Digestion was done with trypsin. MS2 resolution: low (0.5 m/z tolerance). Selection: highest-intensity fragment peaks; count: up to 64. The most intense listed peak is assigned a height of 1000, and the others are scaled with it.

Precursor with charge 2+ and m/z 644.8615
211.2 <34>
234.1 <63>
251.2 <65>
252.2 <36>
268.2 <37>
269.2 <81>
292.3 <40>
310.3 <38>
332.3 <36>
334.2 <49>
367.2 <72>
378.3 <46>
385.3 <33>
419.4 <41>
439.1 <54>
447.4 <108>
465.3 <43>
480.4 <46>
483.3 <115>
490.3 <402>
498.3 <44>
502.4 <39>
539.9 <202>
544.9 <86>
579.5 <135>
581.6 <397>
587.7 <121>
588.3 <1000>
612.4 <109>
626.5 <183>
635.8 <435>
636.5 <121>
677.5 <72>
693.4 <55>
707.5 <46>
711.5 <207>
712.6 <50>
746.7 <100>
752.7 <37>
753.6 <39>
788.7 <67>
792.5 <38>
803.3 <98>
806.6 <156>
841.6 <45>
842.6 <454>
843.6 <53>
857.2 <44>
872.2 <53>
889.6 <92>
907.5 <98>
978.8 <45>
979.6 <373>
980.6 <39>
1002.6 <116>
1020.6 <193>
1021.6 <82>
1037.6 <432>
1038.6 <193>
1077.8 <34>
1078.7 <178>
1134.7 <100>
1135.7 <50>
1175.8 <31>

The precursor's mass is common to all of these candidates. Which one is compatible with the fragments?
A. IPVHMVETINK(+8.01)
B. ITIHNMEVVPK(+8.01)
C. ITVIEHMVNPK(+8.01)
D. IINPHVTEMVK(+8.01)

Which one? A, IPVHMVETINK(+8.01). Matching the b and y ions to the spectrum gives 19 for A, 7 for B, 8 for C and 4 for D.

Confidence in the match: 0.99
Fragment matches:
* 269.2 = y(2) +NK(+8.01)
* 483.3 = y(4) +TI
* 612.4 = y(5) +E
* 711.5 = y(6) +V
* 842.6 = y(7) +M
* 979.6 = y(8) +H
* 490.3 = y(8)^2+
* 1078.7 = y(9) +V
* 539.9 = y(9)^2+
* 588.3 = y(10)^2+ +P
* 211.2 = b(2) +IP
* 310.3 = b(3) +V
* 447.4 = b(4) +H
* 677.5 = b(6) +MV
* 806.6 = b(7) +E
* 907.5 = b(8) +T
* 1020.6 = b(9) +I
* 1134.7 = b(10) +N
* 251.2 = y(2)-H2O
* 465.3 = y(4)-H2O
* 693.4 = y(6)-H2O
* 579.5 = y(10)-H2O^2+
* 292.3 = b(3)-H2O
* 889.6 = b(8)-H2O
* 1002.6 = b(9)-H2O
* 419.4 = a(4)
* 635.8 = precursor-H2O^2+
* 712.6 = y(6) 13C
* 843.6 = y(7) 13C
* 980.6 = y(8) 13C
* 1021.6 = b(9) 13C
* 1135.7 = b(10) 13C